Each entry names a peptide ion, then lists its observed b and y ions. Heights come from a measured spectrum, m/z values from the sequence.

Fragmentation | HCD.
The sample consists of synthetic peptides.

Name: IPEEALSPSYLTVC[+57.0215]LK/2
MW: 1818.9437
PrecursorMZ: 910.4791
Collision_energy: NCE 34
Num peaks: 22
147.1128 45 y1
211.1441 31 b2
260.1969 19 y2
340.1867 18 b3
420.2275 88 y3
469.2293 26 b4
519.2960 31 y4
540.2664 46 b5
620.3436 39 y5
653.3505 9 b6
733.4277 33 y6
740.3825 10 b7
896.4910 14 y7
983.5230 11 y8
1080.5758 100 y9
1087.5306 10 b10
1167.6078 62 y10
1280.6919 24 y11
1351.7290 15 y12
1480.7716 11 y13
1609.8142 12 y14
1706.8669 5 y15

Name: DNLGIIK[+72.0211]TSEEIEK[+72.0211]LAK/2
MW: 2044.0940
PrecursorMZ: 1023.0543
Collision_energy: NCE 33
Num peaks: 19
147.1128 11 y1
218.1499 17 y2
230.0771 71 b2
331.2340 11 y3
343.1612 35 b3
400.1827 100 b4
513.2667 42 b5
531.3501 34 y4
610.3245 6 y10^2
626.3508 6 b6
660.3926 24 y5
773.4767 20 y6
902.5193 14 y7
1031.5619 14 y8
1118.5940 39 y9
1219.6416 92 y10
1419.7577 70 y11
1532.8418 58 y12
1702.9473 10 y14

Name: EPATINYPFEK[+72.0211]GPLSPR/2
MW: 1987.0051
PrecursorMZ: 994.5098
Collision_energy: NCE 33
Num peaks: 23
175.1190 5 y1
227.1026 2 b2
272.1717 10 y2
298.1397 2 b3
359.2037 6 y3
399.1874 4 b4
472.2878 1 y4
512.2715 2 b5
569.3406 6 y5
600.3246 5 y10^2
626.3144 2 b6
626.3621 16 y6
681.8563 1 y11^2
789.3777 1 b7
826.4781 14 y7
955.5207 6 y8
1102.5891 7 y9
1199.6418 100 y10
1362.7052 21 y11
1476.7482 39 y12
1589.8323 10 y13
1690.8799 4 y14
1761.9170 2 y15

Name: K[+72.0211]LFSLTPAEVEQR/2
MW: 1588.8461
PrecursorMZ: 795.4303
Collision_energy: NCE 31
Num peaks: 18
175.1190 100 y1
303.1775 8 y2
314.2074 62 b2
430.2498 2 b7^2
432.2201 3 y3
461.2758 7 b3
530.2897 5 b9^2
531.2885 12 y4
548.3079 9 b4
644.3452 2 b11^2
660.3311 12 y5
762.4396 3 b6
828.4210 92 y7
929.4687 46 y8
1042.5527 14 y9
1129.5848 22 y10
1276.6532 43 y11
1389.7373 2 y12

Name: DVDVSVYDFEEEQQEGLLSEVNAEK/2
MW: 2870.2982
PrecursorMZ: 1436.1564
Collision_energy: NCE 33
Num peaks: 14
147.1128 12 y1
215.1026 54 b2
276.1554 15 y2
330.1296 100 b3
347.1925 19 y3
429.1980 31 b4
461.2354 46 y4
516.2300 21 b5
560.3038 44 y5
689.3464 20 y6
776.3785 66 y7
889.4625 58 y8
1059.5681 38 y10
1188.6107 22 y11

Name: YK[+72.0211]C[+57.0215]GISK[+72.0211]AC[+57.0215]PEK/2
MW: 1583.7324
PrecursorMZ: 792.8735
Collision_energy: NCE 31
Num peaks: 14
147.1128 17 y1
276.1554 3 y2
364.1867 100 b2
373.2082 67 y3
402.6996 2 y6^2
502.7577 7 y8^2
531.2684 2 y9^2
533.2388 3 y4
581.2388 24 b4
781.3549 2 b6
891.4241 5 y7
981.4710 2 b7
1052.5081 3 b8
1061.5295 20 y9

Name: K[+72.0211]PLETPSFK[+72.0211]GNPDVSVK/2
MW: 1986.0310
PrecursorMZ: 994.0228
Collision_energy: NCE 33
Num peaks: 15
147.1128 39 y1
246.1812 13 y2
298.1761 44 b2
333.2133 37 y3
411.2602 100 b3
432.2816 25 y4
540.3028 52 b4
641.3505 33 b5
644.3614 58 y6
815.4258 32 y8
972.5037 10 b8
1015.5419 10 y9
1346.6951 62 y12
1447.7427 15 y13
1576.7853 8 y14

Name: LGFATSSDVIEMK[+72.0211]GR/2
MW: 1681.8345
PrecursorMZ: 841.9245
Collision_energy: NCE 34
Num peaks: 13
171.1128 12 b2
175.1190 74 y1
232.1404 13 y2
318.1812 24 b3
563.2970 9 y4
692.3396 14 y5
756.8718 100 y13^2
779.3570 73 b8
805.4236 28 y6
904.4921 14 y7
1106.5510 12 y9
1193.5830 25 y10
1294.6307 12 y11

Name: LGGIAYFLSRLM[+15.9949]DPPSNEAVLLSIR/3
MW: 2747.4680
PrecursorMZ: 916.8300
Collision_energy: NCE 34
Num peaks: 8
171.1128 10 b2
175.1190 49 y1
228.1343 10 b3
288.2030 8 y2
375.2350 14 y3
488.3191 18 y4
601.4032 12 y5
900.5513 100 y8

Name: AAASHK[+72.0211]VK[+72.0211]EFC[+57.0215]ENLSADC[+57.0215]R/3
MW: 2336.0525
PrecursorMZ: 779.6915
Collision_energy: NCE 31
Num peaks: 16
143.0815 25 b2
175.1190 78 y1
214.1186 3 b3
301.1506 7 b4
304.6265 5 y5^2
319.6665 8 b6^2
438.2096 15 b5
469.2587 37 b8^2
533.7800 37 b9^2
607.3142 15 b10^2
638.3256 34 b6
737.3940 100 b7
751.8508 8 b12^2
937.5101 28 b8
1066.5527 52 b9
1213.6212 23 b10

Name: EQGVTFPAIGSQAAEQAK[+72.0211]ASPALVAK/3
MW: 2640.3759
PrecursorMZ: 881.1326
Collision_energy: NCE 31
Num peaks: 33
147.1128 80 y1
218.1499 77 y2
258.1085 36 b2
315.1299 18 b3
317.2183 47 y3
414.1983 13 b4
430.3024 10 y4
478.7924 11 y9^2
514.3110 7 y10^2
515.2460 17 b5
598.3923 55 y6
662.3144 48 b6
685.4243 100 y7
756.4614 85 y8
759.3672 4 b7
830.4043 14 b8
849.9547 4 y17^2
906.4967 5 y18^2
943.4681 18 b18^2
943.4883 18 b9
956.5775 64 y9
990.5416 25 y20^2
1000.5098 17 b10
1027.6146 47 y10
1087.5419 1 b11
1155.6732 15 y11
1163.0897 3 b23^2
1284.7158 18 y12
1286.6376 2 b13
1355.7529 21 y13
1357.6747 1 b14
1426.7900 1 y14
1685.8130 6 b17

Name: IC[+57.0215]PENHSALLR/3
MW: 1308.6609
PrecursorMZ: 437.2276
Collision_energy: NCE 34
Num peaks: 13
175.1190 100 y1
274.1220 11 b2
288.2030 17 y2
348.7112 13 y6^2
401.2871 6 y3
405.7327 15 y7^2
470.2540 7 y8^2
472.3242 20 y4
518.7803 24 y9^2
559.3562 54 y5
696.4152 26 y6
810.4581 35 y7
939.5007 20 y8

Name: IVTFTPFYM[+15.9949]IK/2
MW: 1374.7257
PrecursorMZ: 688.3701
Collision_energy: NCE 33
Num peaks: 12
147.1128 26 y1
213.1598 54 b2
260.1969 9 y2
314.2074 21 b3
407.2323 16 y3
407.7120 18 y6^2
461.2758 14 b4
570.2956 10 y4
814.4167 71 y6
915.4645 100 y7
1062.5328 9 y8
1163.5806 20 y9

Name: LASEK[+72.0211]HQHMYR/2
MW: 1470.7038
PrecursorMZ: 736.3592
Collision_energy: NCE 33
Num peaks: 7
338.1823 32 y2
469.2228 56 y3
606.2817 37 y4
644.2986 100 y9^2
679.8171 55 y10^2
734.3403 68 y5
871.3992 94 y6